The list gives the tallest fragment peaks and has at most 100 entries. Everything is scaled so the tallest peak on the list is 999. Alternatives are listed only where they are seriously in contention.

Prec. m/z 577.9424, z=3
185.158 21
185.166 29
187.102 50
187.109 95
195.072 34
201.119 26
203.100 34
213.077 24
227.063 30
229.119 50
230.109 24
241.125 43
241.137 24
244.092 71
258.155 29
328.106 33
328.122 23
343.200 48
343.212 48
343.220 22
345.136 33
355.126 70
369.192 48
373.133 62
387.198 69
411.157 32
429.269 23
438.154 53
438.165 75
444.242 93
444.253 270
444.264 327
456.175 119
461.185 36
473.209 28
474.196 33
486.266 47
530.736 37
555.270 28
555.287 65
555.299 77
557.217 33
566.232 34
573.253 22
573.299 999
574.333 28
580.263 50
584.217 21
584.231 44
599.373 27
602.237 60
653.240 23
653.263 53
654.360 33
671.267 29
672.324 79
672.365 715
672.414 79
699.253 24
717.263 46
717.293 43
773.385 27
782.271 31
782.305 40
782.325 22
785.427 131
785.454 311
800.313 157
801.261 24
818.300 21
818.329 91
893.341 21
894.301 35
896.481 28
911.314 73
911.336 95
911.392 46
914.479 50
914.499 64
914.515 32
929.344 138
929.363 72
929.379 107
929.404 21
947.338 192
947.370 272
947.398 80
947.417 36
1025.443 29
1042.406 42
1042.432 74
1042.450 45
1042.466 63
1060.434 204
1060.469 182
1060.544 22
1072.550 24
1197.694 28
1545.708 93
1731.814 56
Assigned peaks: y2 at 187.109, y3 at 343.212, y4 at 444.253, y5 at 573.299, y6 at 672.365, y7 at 785.454, y8 at 914.499, b3 at 373.133, b4 at 474.196, b5 at 602.237, b6 at 717.263, b7 at 818.329, b8 at 947.370, b9 at 1060.434, b13 at 1545.708, b13++ at 773.385, y5-H2O at 555.287, y6-H2O at 654.360, y8-H2O at 896.481, b2-H2O at 227.063, b3-H2O at 355.126, b4-H2O at 456.175, b5-H2O at 584.231, b6-H2O at 699.253, b7-H2O at 800.313, b7-NH3 at 801.261, b8-H2O at 929.344, b9-H2O at 1042.432, a3 at 345.136, precursor at 1731.814, internal VE at 229.119, internal DQ at 244.092, internal TR at 258.155, internal ETR-H2O at 369.192, internal ETR at 387.198, internal VETR at 486.266
Potential peptides: {"EDQTQDTELVETRPA": "99%"}
Modifications: none | Molecular formula: C70H114N20O31 | Calculated monoisotopic mass: 1730.7959 Da | Error: +5.5 ppm | Share of listed intensity explained: 58% | Bonds covered: 11 of 14 | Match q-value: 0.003 | Measured neutral mass: 1730.805 Da

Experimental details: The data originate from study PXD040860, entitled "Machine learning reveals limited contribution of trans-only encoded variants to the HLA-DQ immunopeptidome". Organism of origin: Homo sapiens. The sample: run type: fraction series; strain: IHW09093; material: HLA-homozygous B lymphoblastoid cells; medium: RPMI with 15% fetal bovine serum and sodium pyruvate; extract: HLA-DQ-bound peptides (SPVL3 antibody affinity eluate); fraction: RP-HPLC fraction 17. No protease was added before measurement. The mass spectrometer used for acquisition was TripleTOF 5600.